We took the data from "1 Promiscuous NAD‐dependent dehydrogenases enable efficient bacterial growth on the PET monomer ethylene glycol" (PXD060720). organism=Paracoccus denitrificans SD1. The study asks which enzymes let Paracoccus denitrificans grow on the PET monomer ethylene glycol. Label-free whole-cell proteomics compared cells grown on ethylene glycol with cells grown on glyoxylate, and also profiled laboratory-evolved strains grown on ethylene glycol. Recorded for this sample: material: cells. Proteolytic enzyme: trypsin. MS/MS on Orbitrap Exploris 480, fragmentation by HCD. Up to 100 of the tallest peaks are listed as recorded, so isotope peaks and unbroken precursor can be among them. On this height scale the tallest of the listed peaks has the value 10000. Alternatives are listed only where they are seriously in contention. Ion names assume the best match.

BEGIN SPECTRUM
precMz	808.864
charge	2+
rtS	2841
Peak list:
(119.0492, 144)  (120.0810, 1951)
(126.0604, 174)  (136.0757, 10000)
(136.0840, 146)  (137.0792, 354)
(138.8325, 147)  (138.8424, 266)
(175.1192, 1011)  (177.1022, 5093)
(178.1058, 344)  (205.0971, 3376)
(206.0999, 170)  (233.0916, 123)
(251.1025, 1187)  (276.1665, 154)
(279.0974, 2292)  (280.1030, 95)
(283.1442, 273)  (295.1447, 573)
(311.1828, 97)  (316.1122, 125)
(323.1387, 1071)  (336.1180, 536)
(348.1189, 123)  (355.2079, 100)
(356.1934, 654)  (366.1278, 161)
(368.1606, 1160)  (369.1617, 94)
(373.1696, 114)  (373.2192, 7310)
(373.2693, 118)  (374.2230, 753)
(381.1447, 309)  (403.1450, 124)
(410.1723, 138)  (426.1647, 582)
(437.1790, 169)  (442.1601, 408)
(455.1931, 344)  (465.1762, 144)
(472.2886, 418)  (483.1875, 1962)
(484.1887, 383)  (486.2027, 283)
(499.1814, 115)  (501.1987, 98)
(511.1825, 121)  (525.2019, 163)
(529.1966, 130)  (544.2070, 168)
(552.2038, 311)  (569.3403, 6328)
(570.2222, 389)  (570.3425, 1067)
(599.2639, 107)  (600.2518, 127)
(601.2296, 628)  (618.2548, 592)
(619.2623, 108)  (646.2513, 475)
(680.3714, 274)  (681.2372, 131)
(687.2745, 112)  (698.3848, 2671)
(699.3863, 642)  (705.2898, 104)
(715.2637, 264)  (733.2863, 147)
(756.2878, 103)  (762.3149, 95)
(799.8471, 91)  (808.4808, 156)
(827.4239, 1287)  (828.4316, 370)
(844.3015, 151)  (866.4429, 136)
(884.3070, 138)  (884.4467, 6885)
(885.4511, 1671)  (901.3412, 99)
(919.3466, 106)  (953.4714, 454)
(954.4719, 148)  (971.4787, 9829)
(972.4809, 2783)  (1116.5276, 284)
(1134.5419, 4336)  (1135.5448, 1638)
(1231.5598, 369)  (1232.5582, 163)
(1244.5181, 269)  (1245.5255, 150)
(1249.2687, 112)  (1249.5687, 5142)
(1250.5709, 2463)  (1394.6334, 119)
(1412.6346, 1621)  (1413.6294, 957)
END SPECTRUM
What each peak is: y1+ (175.1192), y2+ (276.1665), y3+ (373.2192), y4+ (472.2886), y5+ (569.3403), y6+ (698.3848), y7+ (827.4239), y8+ (884.4467), y9+ (971.4787), y10+ (1134.5419), y11+ (1249.5687), y12+ (1412.6346), b2+ (205.0971), b3+ (368.1606), b4+ (483.1875), b5+ (646.2513), b6+ (733.2863), b8+ (919.3466), b11+ (1244.5181), y3-H2O+ (355.2079), y3-NH3+ (356.1934), y6-H2O+ (680.3714), y8-H2O+ (866.4429), y9-H2O+ (953.4714), y10-H2O+ (1116.5276), y11-H2O+ (1231.5598), y12-H2O+ (1394.6334), b4-H2O+ (465.1762), b8-H2O+ (901.3412), a2+ (177.1022), a4+ (455.1931), a5+ (618.2548), a6+ (705.2898), internal YS-H2O (233.0916), internal YS (251.1025), internal YD (279.0974), internal GEE (316.1122), internal DYS-H2O (348.1189), internal DYS (366.1278), internal SGEE (403.1450), internal FYD (426.1647), internal YDY (442.1601), internal YDYS (529.1966), F immonium (120.0810), Y immonium (136.0757), Y immonium isotope (137.0792), a2+ isotope (178.1058), b2+ isotope (206.0999), internal YD isotope (280.1030), b3+ isotope (369.1617), y3+ isotope (374.2230), b4+ isotope (484.1887), y5+ isotope (570.3425), a5+ isotope (619.2623), y6+ isotope (699.3863), y7+ isotope (828.4316), y8+ isotope (885.4511), y9-H2O+ isotope (954.4719), y9+ isotope (972.4809), y10+ isotope (1135.5448), y11-H2O+ isotope (1232.5582), b11+ isotope (1245.5255), y11+ isotope (1250.5709), y12+ isotope (1413.6294)
Proposed peptide: GFYDYSGEEPVPTR
P(correct): 0.99
Formula: C73H101N17O25 | Intensity explained: 92% | Bonds covered: 12 of 13 | Organism: Paracoccus denitrificans | Residues the ladder does not order: G1-F2